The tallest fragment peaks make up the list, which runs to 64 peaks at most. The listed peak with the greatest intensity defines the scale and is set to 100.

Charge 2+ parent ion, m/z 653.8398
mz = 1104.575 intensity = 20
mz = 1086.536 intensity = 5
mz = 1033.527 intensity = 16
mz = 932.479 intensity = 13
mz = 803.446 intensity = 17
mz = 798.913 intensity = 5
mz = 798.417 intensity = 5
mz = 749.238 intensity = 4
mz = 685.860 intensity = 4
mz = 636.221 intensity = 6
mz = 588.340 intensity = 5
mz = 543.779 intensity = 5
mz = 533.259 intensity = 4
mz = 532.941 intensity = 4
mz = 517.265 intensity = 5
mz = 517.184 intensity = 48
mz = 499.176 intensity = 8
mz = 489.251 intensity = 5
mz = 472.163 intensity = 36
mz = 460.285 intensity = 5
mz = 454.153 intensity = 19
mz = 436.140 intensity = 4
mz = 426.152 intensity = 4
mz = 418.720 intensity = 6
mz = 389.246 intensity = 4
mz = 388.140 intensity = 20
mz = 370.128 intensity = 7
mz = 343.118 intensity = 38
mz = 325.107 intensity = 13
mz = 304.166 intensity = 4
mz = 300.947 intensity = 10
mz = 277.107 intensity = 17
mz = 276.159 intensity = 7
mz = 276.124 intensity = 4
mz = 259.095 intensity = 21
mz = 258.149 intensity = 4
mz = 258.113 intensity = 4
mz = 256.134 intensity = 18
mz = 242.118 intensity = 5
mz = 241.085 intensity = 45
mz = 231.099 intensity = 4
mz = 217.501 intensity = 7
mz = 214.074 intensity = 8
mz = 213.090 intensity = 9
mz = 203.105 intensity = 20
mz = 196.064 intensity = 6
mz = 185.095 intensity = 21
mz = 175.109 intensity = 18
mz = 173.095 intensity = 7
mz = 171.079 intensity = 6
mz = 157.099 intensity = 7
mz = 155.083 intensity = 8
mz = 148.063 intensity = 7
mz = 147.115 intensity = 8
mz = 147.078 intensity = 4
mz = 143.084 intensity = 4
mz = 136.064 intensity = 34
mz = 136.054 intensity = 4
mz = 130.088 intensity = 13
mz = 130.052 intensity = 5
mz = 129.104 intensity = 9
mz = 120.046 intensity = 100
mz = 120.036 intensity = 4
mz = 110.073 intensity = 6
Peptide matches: {"TTATESQQAIEK": 0.99}
Formula: C53H91N15O23; Error: +18.2 ppm; Explained intensity: 26%; Bonds covered: 9 of 11; Organism: Brochothrix thermosphacta; Observed mass: 1305.665 Da
Ions assigned:
  185.095 b2-H2O
  203.105 b2
  1104.575 y10
  256.134 b3-H2O
  175.109 a2
  803.446 y7
  1033.527 y9
  130.088 y1-NH3
  932.479 y8
  129.104 y1-H2O
  147.115 y1
  276.159 y2
  588.340 y5
  460.285 y4
  543.779 y10-H2O++
  517.265 y9++
  258.149 y2-H2O
  389.246 y3

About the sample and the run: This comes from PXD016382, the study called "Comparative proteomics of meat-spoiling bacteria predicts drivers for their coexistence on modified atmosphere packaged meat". Recorded for this sample: material: bacterial cells; medium: meat simulation medium; time: exponential growth phase. The proteins underwent trypsin digestion. Mass spectrometer: Q Exactive HF-X. Fragmentation method: HCD.